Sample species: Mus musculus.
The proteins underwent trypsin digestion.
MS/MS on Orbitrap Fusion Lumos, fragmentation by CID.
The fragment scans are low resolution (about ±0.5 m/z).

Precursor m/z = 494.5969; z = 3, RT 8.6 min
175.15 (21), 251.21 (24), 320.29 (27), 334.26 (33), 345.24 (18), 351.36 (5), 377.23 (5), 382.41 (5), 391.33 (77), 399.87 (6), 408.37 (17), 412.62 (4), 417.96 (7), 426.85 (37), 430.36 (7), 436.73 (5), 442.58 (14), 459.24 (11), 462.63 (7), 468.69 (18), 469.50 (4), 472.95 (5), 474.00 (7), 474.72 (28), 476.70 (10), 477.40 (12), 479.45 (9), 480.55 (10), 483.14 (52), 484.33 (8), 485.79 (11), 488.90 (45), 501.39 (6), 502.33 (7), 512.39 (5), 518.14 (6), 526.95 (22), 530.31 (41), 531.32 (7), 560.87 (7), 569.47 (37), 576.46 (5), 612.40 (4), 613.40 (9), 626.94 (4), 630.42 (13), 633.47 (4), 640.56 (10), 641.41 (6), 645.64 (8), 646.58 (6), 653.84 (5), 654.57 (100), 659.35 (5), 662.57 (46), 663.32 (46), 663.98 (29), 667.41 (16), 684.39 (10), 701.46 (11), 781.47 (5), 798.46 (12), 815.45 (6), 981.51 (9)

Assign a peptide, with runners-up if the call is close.
(+229.16)-DNAHNAEAVRR
ID confidence: confident

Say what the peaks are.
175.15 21 y1
251.21 24 y4^2
320.29 27 unknown
334.26 33 b4^2
345.24 18 b1
351.36 5 y6^2
377.23 5 unknown
382.41 5 unknown
391.33 77 b5^2
399.87 6 unknown
408.37 17 y7^2
412.62 4 unknown
417.96 7 unknown
426.85 37 b6^2
430.36 7 y3
436.73 5 unknown
442.58 14 unknown
459.24 11 b2
462.63 7 unknown
468.69 18 unknown
469.50 4 unknown
472.95 5 unknown
474.00 7 unknown
474.72 28 unknown
476.70 10 y8^2
477.40 12 unknown
479.45 9 unknown
480.55 10 unknown
483.14 52 unknown
484.33 8 unknown
485.79 11 unknown
488.90 45 parent-H2O^3
501.39 6 y4
502.33 7 a3
512.39 5 unknown
518.14 6 unknown
526.95 22 b8^2
530.31 41 b3
531.32 7 b3 isotope
560.87 7 unknown
569.47 37 y10^2
576.46 5 b9^2
612.40 4 y5-H2O
613.40 9 y5-NH3
626.94 4 unknown
630.42 13 y5
633.47 4 unknown
640.56 10 unknown
641.41 6 unknown
645.64 8 unknown
646.58 6 unknown
653.84 5 unknown
654.57 100 b10^2
659.35 5 unknown
662.57 46 unknown
663.32 46 unknown
663.98 29 unknown
667.41 16 b4
684.39 10 y6-NH3
701.46 11 y6
781.47 5 b5
798.46 12 y7-NH3
815.45 6 y7
981.51 9 b7

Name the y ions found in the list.
y1, y3, y4, y5, y6, y7, y8 and y10.

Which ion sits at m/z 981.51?
Peak at m/z 981.51, assigned b7: the first 7 residues (DNAHNAE), charge 1+.